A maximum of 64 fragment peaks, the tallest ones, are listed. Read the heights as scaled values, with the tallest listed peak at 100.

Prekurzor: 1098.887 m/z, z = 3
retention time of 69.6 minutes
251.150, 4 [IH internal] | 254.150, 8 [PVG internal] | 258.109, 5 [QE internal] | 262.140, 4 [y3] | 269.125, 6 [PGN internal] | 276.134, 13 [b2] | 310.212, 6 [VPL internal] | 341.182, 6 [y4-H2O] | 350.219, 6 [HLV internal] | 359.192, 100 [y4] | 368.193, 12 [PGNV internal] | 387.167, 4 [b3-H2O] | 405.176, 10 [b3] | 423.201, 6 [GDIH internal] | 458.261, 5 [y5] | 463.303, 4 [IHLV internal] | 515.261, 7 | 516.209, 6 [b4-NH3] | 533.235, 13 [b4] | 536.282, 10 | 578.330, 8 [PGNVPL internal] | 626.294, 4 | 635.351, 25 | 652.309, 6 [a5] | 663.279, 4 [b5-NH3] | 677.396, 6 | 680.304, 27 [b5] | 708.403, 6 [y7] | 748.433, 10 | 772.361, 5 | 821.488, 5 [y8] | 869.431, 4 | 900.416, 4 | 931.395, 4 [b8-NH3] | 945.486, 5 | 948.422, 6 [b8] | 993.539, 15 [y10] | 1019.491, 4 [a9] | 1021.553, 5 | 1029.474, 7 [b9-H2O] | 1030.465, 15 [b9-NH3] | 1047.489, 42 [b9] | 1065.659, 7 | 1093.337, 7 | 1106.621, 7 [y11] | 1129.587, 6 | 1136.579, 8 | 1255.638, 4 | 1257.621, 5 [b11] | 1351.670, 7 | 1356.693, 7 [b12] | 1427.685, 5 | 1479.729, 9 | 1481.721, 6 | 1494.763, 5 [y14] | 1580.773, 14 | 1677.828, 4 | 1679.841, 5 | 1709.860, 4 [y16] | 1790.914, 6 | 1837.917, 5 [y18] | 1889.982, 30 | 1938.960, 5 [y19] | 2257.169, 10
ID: FQEQFPGNVPLVTGASQDC(+57.02)LLGDIHLVPVGS
Confidence in the match: very strong
Formula: C147H228N38O46S | Calculated monoisotopic mass: 3293.6391 Da | Intensity explained: 65% | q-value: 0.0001 | Source protein: Anhydro-N-acetylmuramic acid kinase (anmK, P74706) | Taxon: Synechocystis sp.

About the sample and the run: Species: Synechocystis sp. PCC 6803 substr. GT-I. Sample conditions: strain: PCC 6803 substrain GT-I; material: cells; medium: BG-11; setting: turbidostat photobioreactor, artificial day-night light regime, 7% CO2. enzyme=trypsin. Fragmentation by HCD; spectra measured on Q Exactive HF.